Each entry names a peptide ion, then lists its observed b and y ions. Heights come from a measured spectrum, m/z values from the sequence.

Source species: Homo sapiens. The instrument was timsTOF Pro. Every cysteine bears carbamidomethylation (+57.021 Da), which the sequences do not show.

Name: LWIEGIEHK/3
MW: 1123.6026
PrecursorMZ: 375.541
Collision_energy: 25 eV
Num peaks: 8
284.172 74 y(2)
300.171 77 b(2)
413.214 82 y(3)
413.227 43 y(7)^2
526.298 80 y(4)
583.320 85 y(5)
712.362 100 y(6)
825.446 80 y(7)

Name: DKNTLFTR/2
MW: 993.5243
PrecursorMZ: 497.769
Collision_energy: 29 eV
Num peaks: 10
244.129 48 b(2)
276.167 28 y(2)
358.172 29 b(3)
423.235 32 y(3)
459.220 4 b(4)
536.319 20 y(4)
637.367 35 y(5)
719.372 40 b(6)
751.410 100 y(6)
879.505 20 y(7)

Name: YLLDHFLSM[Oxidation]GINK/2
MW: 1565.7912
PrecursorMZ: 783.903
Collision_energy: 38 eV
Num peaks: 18
261.156 45 y(2)
277.155 94 b(2)
390.239 60 b(3)
431.261 60 y(4)
505.266 43 b(4)
578.297 60 y(5)
642.325 100 b(5)
665.329 61 y(6)
778.413 29 y(7)
789.393 51 b(6)
902.477 61 b(7)
925.481 62 y(8)
989.509 50 b(8)
1062.540 67 y(9)
1136.544 48 b(9)
1177.567 10 y(10)
1290.651 22 y(11)
1420.693 47 b(12)

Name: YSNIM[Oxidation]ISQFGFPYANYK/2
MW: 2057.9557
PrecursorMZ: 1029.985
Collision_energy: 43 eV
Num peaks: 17
310.176 51 y(2)
365.146 29 b(3)
424.219 79 y(3)
478.230 84 b(4)
495.256 69 y(4)
625.265 36 b(5)
658.320 100 y(5)
738.349 64 b(6)
755.372 100 y(6)
825.381 32 b(7)
902.441 39 y(7)
953.440 73 b(8)
959.462 28 y(8)
1106.531 52 y(9)
1304.598 36 b(11)
1321.621 31 y(11)
1434.705 40 y(12)

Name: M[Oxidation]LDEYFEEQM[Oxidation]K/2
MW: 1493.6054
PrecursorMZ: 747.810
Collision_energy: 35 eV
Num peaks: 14
261.127 51 b(2)
294.148 100 y(2)
376.154 45 b(3)
422.207 98 y(3)
505.196 24 b(4)
551.249 50 y(4)
680.292 74 y(5)
815.328 40 b(6)
827.360 51 y(6)
944.371 29 b(7)
990.424 48 y(7)
1119.466 42 y(8)
1234.493 64 y(9)
1347.577 63 y(10)

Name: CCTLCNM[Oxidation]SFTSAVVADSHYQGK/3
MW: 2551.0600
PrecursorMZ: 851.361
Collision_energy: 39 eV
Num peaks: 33
321.069 100 b(2)
332.193 67 y(3)
422.116 62 b(3)
453.209 73 y(8)^2
495.256 28 y(4)
502.743 81 y(9)^2
535.200 35 b(4)
552.278 85 y(10)^2
631.312 100 y(12)^2
632.315 29 y(5)
681.836 49 y(13)^2
695.231 17 b(5)
719.347 61 y(6)
755.370 15 y(14)^2
798.886 57 y(15)^2
809.274 33 b(6)
834.374 72 y(7)
872.404 16 y(16)^2
905.411 92 y(8)
929.425 59 y(17)^2
956.309 22 b(7)
1004.480 43 y(9)
1009.441 35 y(18)^2
1029.413 26 b(18)^2
1043.341 14 b(8)
1065.983 48 y(19)^2
1103.548 39 y(10)
1116.507 56 y(20)^2
1174.585 8 y(11)
1261.617 22 y(12)
1362.665 7 y(13)
1378.490 7 b(11)
1509.733 9 y(14)

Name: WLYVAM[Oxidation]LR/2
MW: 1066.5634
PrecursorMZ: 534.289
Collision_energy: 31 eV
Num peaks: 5
300.171 62 b(2)
506.276 51 y(4)
605.344 100 y(5)
768.407 52 y(6)
881.491 14 y(7)